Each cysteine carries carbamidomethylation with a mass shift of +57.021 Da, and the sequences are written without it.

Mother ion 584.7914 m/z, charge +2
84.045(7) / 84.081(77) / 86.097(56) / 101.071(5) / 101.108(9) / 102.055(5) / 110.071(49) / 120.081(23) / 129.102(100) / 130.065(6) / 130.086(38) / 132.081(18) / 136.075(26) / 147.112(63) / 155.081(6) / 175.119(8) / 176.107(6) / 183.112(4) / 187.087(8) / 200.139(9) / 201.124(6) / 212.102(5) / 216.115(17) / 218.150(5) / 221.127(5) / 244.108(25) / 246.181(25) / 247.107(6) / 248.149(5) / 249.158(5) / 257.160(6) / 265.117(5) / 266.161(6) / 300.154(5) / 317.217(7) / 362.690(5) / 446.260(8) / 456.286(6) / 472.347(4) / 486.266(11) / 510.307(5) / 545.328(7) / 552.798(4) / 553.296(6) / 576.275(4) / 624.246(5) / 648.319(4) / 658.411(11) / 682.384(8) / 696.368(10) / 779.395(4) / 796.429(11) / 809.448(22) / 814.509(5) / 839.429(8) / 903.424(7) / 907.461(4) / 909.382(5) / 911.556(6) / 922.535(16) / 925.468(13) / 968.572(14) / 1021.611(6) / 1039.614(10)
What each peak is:
mz,ion
129.102,y1-H2O
84.081,imm K-NH3
147.112,y1
86.097,imm L/I
110.071,imm H
130.086,y1-NH3
244.108,b2
216.115,a2
925.468,y8
796.429,y7
101.108,imm K
682.384,y6
446.260,y4
84.045,imm E-H2O
317.217,y3
545.328,y5
909.382,b8
102.055,imm E
300.154,int EGL
624.246,b5
576.275,prec-NH3^2
907.461,y8-H2O
779.395,y7-NH3
Assignment: GWENHVEGLK
Reliability: 99%
PTMs: none
Elemental formula: C52H77N15O16
Calculated monoisotopic mass: 1167.5673 Da
Precursor mass error: +0.8 ppm
Explained intensity: 60%
Organism: Danio rerio
Measured neutral mass: 1167.568 Da
Likely co-fragmented peptide: KAGPGVGELIVK (2+), giving b2 200.139, y2 246.181, b3 257.160, y4 472.347, y6 658.411, b8 696.368, b9 809.448, y9 911.556, b10 922.535, y10 968.572, y11 1039.614

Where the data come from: Sample: Danio rerio. Proteomics of whole brain homogenates from zebrafish larvae carrying the gabra1 sa43718 nonsense allele compared with wildtype siblings. Pools of nine brains per genotype with two biological replicates were analysed to find proteins with abnormal expression after loss of gabra1 function. TCA precipitation, PreOmics iST tryptic digestion, C18 nanoLC (180 min gradient), Q Exactive Plus DDA top10 positive mode, label-free spectral counts. Conditions of this sample: material: whole brain homogenate. Cleavage enzyme: trypsin.